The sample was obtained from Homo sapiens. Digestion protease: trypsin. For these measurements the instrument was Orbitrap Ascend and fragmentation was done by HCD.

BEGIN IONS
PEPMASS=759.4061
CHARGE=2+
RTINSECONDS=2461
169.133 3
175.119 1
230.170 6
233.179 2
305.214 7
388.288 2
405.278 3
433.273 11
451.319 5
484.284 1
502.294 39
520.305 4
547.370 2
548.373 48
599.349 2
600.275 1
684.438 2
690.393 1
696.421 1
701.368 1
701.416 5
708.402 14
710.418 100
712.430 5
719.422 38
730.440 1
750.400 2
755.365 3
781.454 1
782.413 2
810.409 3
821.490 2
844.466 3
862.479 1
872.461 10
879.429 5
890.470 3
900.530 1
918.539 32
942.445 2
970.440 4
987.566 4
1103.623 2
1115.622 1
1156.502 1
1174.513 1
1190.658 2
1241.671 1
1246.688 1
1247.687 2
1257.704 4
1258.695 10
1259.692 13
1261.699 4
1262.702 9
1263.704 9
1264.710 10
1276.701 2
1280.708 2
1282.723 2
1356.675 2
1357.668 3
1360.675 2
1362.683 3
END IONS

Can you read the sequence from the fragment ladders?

With a charge of 2+, the precursor at m/z 759.4061 amounts to 1516.798 Da as a neutral molecule.

y series from the C-terminal end, starting value H2O + H+ (19.018):
y1 451.319: +432.301 = K(+304.21)
y2 548.373: +97.054 = P
y3 708.402: +160.029 = C(+57.02)
y4 821.490: +113.088 = L/I
y5 918.539: +97.049 = P
From the end of the y ladder to the whole peptide (MH+): 599.27 = residues left unassigned

Beginning at a proton (1.007), read the b ions from the N-terminus:
b1 433.273: +432.266 = Q with the terminal +304.21
b2 600.275: +167.002 = S(+79.97)
b4 810.409: +210.134 = possibly L/I + P (order not shown)
b5 970.440: +160.031 = C(+57.02)
Last b -> MH+ - H2O (whole peptide): 529.35 = possibly K(+304.21) + P (order not shown)

(tmtpro)-QS(ph)PLC(cam)PK(tmtpro), calculated mass 1516.797 Da, is the peptide that was matched. The steps do not tell L from I, so the letters chosen there are not shown by the ladders.

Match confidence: 99%
Ions assigned: whole tag at 305.214 | a1 at 405.278 | b1 at 433.273 | y1 at 451.319 | b2-H3PO4 at 502.294 | y2 at 548.373 | b3-H3PO4 at 599.349 | b2 at 600.275 | y3-H2O at 690.393 | y3 at 708.402 | p-H3PO4²⁺ at 710.418 | b4-H3PO4 at 712.430 | p-H2O²⁺ at 750.400 | a4 at 782.413 | b4 at 810.409 | y4 at 821.490 | b5-H3PO4 at 872.461 | y5 at 918.539 | a5 at 942.445 | b5 at 970.440 | y6-H3PO4 at 987.566